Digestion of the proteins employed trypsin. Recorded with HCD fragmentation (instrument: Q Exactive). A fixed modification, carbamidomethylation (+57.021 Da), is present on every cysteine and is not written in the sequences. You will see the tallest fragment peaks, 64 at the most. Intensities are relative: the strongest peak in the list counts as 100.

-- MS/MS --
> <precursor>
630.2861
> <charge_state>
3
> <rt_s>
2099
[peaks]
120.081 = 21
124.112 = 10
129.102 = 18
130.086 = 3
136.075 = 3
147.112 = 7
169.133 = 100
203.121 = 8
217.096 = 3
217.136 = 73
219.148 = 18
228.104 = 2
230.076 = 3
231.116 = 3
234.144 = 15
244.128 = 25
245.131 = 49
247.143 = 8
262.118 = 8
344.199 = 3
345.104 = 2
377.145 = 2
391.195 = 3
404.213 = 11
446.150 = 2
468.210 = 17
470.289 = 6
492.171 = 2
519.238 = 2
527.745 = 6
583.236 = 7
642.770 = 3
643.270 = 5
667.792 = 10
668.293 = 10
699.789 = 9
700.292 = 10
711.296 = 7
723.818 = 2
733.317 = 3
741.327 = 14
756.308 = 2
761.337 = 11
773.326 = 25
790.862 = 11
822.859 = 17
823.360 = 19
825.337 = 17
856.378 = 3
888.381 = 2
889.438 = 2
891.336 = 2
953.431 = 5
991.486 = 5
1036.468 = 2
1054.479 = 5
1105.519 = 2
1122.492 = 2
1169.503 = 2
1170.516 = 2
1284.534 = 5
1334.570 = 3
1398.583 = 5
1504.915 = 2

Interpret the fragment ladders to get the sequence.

The precursor's neutral mass is 1887.836 Da, given m/z 630.2861 and charge 3+.

In the y series, reading runs from the C-terminus and begins at water plus a proton (19.018):
y1 147.112: +128.094 = K
y2 234.144: +87.032 = S
y4 468.210: +234.066 = possibly M(+15.99) + S (order not shown)
y5 583.236: +115.026 = D
y6 711.296: +128.060 = Q
y7 825.337: +114.041 = N
y8 953.431: +128.094 = K
y9 1054.479: +101.048 = T
y10 1169.503: +115.024 = D
y11 1284.534: +115.031 = D
y12 1398.583: +114.049 = N
Last y ion to whole peptide (MH+): 490.26 = unidentified residues

b ladder as read from the N-terminus, with a proton (1.007) as the base:
b2 245.131: +244.124 = possibly F + P, or L/I + M (order not shown)
b3 344.199: +99.068 = V

Across the two ladders, b 344.199 to the complement of y 1398.583: 147.07 = F

Together the steps give <244.124>VFNDDTKNQD<234.066>SK, with each open stretch written as its mass.

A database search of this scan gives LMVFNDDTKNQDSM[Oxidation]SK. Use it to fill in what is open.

244.124 = LM (calculated 244.125)
234.066 = SM[Oxidation] (calculated 234.067)
The peptide's calculated mass is 1887.834 Da.

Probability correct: 0.99
Explained peaks: 120.081: F immonium, 129.102: y1-H2O, 130.086: y1-NH3, 147.112: y1, 203.121: MV-CO internal, 217.136: a2, 219.148: VF-CO internal, 230.076: ND internal, 231.116: MV internal, 234.144: y2, 245.131: b2, 247.143: VF internal, 262.118: FN internal, 344.199: b3, 345.104: NDD internal, 377.145: FND internal, 404.213: y4-CH4SO, 446.150: NDDT internal, 468.210: y4, 492.171: FNDD internal, 519.238: y5-CH4SO, 527.745: y9(2+), 583.236: y5, 642.770: y11(2+), 667.792: y12-CH4SO(2+), 668.293: y12-CH4SO(2+)+i, 699.789: y12(2+), 700.292: y12(2+)+i, 711.296: y6, 741.327: y13-CH4SO(2+), 761.337: y7-CH4SO, 773.326: y13(2+), 790.862: y14-CH4SO(2+), 822.859: y14(2+), 823.360: y14(2+)+i, 825.337: y7, 856.378: y15-CH4SO(2+), 888.381: y15(2+), 889.438: y8-CH4SO, 953.431: y8, 1036.468: y9-H2O, 1054.479: y9, 1169.503: y10, 1170.516: y10+i, 1284.534: y11, 1334.570: y12-CH4SO, 1398.583: y12